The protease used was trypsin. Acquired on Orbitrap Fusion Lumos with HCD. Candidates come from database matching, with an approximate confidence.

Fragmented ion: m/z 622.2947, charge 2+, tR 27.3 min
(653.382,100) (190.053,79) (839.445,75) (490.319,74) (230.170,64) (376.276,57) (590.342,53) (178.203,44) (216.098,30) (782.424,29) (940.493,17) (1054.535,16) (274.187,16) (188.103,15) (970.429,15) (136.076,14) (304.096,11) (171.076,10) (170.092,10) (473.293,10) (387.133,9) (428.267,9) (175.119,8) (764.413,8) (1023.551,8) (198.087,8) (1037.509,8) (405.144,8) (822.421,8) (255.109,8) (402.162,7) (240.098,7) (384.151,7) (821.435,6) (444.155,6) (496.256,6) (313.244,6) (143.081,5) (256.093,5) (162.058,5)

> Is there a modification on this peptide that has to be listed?
Yes, the peptide carries acetylation on the N-terminus, oxidation on M1 and a TMT 6/10/11-plex tag on K8.

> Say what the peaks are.
376.276 = y1 +K(+229.16); 490.319 = y2 +N; 653.382 = y3 +Y; 782.424 = y4 +E; 839.445 = y5 +G; 940.493 = y6 +T; 1054.535 = y7 +N; 190.053 = b1 +(+42.01)-M(+15.99); 304.096 = b2 +N; 405.144 = b3 +T; 473.293 = y2-NH3; 764.413 = y4-H2O; 821.435 = y5-H2O; 822.421 = y5-NH3; 1037.509 = y7-NH3; 240.098 = b2-CH4SO; 387.133 = b3-H2O; 444.155 = b4-H2O; 162.058 = a1; 188.103 = int(NT-CO); 198.087 = int(NT-H2O); 216.098 = int(NT); 402.162 = int(NTGE); 136.076 = Y immonium; 230.170 = tag ion

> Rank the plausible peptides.
(+42.01)-M(+15.99)NTGEYNK(+229.16) (high)

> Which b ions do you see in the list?
b1, b2 and b3.

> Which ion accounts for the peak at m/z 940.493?
You are looking at y6 at m/z 940.493, which corresponds to the last 6 residues (TGEYNK), charge 1+.